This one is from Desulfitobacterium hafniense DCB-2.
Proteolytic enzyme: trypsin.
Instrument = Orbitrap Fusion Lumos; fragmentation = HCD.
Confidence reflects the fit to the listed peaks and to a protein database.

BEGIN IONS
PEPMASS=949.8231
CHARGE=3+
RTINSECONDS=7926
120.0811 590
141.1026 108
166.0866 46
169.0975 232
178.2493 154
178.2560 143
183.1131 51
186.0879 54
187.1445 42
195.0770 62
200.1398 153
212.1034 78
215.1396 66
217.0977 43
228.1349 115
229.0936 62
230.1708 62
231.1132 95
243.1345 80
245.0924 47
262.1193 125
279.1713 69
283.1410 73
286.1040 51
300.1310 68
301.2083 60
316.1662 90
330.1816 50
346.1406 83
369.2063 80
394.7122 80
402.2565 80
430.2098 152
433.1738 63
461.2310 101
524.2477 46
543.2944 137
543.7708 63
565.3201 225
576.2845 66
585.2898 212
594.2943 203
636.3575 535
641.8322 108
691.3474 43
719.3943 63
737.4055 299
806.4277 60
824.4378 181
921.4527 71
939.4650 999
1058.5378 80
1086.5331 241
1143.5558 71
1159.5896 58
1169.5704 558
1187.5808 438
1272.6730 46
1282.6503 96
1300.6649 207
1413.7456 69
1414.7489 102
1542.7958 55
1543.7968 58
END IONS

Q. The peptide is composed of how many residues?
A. Residues: 24.

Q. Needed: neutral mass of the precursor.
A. 2846.447 Da, i.e. (m/z − 1.00728) × 3.

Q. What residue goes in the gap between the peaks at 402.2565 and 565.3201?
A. Here the gap is 163.0636, a match for tyrosine (Y) with its residue mass of 163.0633.

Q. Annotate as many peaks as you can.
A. 166.09 is y1 +F, 279.17 is y2 +L, 301.21 is b1 +(+229.16)-A, 402.26 is b2 +T, 565.32 is b3 +Y, 636.36 is b4 +A, 737.41 is b5 +T, 824.44 is b6 +S, 939.47 is b7 +D, 1086.53 is b8 +F, 1187.58 is b9 +T, 1300.66 is b10 +L, 1413.75 is b11 +L, 1542.80 is b12 +E, 594.29 is y5-17, 691.35 is y6-17, 719.39 is b5-18, 806.43 is b6-18, 921.45 is b7-18, 1169.57 is b9-18, 1282.65 is b10-18, 1058.54 is a8, 1159.59 is a9, 1272.67 is a10, 141.10 is internal-PA-28, 169.10 is internal-PA, 186.09 is internal-NA, 187.14 is internal-TL-28, 200.14 is internal-LN-28, 212.10 is internal-NP, 215.14 is internal-TL, 228.13 is internal-LN, 229.09 is internal-NN, 243.13 is internal-LE, 262.12 is internal-FN, 283.14 is internal-ANP, 300.13 is internal-NNA, 316.17 is internal-PAF, 430.21 is internal-NPAF, 543.29 is internal-PAFNL, 120.08 is immonium F, 230.17 is intact tag, 1414.75 is b11 M+1, 1543.80 is b12 M+1

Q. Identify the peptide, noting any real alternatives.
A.
#1 (+229.16)-ATYATSDFTLLELNNAANPAFNLF | near certain, 99%

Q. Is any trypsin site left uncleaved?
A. Missed cleavages: none.

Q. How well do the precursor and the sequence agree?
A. From the calculated m/z, 949.8183, an error of +5.1 ppm follows.

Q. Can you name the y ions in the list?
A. y1 and y2.